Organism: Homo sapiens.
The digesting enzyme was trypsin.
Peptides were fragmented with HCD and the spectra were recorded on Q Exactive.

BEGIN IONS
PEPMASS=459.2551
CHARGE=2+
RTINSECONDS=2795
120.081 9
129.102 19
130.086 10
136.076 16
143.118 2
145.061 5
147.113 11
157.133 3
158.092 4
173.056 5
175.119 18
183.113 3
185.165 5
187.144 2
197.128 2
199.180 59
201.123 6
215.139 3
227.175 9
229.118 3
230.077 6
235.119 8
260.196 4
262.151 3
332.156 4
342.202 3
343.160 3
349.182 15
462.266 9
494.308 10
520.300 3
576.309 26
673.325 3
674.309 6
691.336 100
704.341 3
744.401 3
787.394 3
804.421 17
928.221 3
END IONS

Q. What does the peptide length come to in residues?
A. The peptide is 8 residues long.

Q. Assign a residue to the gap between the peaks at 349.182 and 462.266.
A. The interval measures 113.084 and matches leucine or isoleucine (L/I), residue mass 113.084.

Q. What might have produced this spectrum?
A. LIDNISSR
Confidence: almost certain, 99%
Next best: none close

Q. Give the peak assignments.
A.
  158.092 y1-NH3
  175.119 y1
  183.113 int(IS-H2O)
  199.180 a2
  201.123 int(IS)
  227.175 b2
  229.118 int(ID)
  230.077 int(DN)
  262.151 y2
  332.156 y3-NH3
  342.202 b3
  343.160 int(IDN)
  349.182 y3
  462.266 y4
  576.309 y5
  673.325 y6-H2O
  674.309 y6-NH3
  691.336 y6
  787.394 y7-NH3
  804.421 y7

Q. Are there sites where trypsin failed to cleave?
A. Missed cleavages: none.

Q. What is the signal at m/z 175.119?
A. The peak at m/z 175.119 is assigned to y1, which represents the last residue (R), charge 1+.